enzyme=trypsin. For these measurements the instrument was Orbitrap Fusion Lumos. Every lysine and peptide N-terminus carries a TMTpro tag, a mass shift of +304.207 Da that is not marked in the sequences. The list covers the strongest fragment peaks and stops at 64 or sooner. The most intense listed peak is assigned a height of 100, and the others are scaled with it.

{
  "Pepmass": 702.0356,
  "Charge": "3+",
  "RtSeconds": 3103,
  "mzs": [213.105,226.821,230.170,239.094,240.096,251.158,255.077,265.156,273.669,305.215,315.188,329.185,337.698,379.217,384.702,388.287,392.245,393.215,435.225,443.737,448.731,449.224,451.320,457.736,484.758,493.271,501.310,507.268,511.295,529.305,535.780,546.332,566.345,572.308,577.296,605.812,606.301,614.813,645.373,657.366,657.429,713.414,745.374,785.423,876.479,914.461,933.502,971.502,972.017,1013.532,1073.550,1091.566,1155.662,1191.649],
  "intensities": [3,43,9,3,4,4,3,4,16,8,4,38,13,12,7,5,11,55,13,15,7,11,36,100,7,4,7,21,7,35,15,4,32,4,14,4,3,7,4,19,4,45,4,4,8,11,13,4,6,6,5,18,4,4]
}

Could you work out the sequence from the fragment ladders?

At charge 3+, a precursor m/z of 702.0356 gives a neutral mass of 2103.085 Da.

y series, C-terminal residue first, counted from water plus a proton (19.018):
y1 451.320: +432.302 = K(+304.21)
y2 566.345: +115.025 = D
y3 713.414: +147.069 = F
y4 876.479: +163.065 = Y
y5 933.502: +57.023 = G
y7 1091.566: +158.064 = a gap (could be A + S, or G + T, in either order)
MH+ - last y ion: 1012.53 = a gap (residues unknown)

The b series goes from the N-terminus, and its starting value is a proton (1.007):
b1 392.245: +391.238 = S with the terminal +304.21
b2 529.305: +137.060 = H
b3 657.366: +128.061 = Q
b4 785.423: +128.057 = Q
b5 914.461: +129.038 = E
b6 1013.532: +99.071 = V

Sequence with mass gaps: SHQQEV[gap 158.064]GYFDK.

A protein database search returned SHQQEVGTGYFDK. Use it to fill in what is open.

The gap of 158.064 is GT, calculated 158.069.
Total: 2103.088 Da calculated, 2103.085 Da from the precursor.

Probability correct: 99%
Peak labels:
| m/z | ion |
|---|---|
| 451.320 | y1 |
| 566.345 | y2 |
| 713.414 | y3 |
| 876.479 | y4 |
| 933.502 | y5 |
| 1091.566 | y7 |
| 392.245 | b1 |
| 529.305 | b2 |
| 265.156 | b2^2 |
| 657.366 | b3 |
| 329.185 | b3^2 |
| 785.423 | b4 |
| 393.215 | b4^2 |
| 914.461 | b5 |
| 457.736 | b5^2 |
| 1013.532 | b6 |
| 507.268 | b6^2 |
| 535.780 | b7^2 |
| 614.813 | b9^2 |
| 1073.550 | y7-H2O |
| 511.295 | b2-H2O |
| 384.702 | b4-NH3^2 |
| 448.731 | b5-H2O^2 |
| 449.224 | b5-NH3^2 |
| 577.296 | b8-H2O^2 |
| 605.812 | b9-H2O^2 |
| 606.301 | b9-NH3^2 |
| 501.310 | a2 |
| 305.215 | tag ion |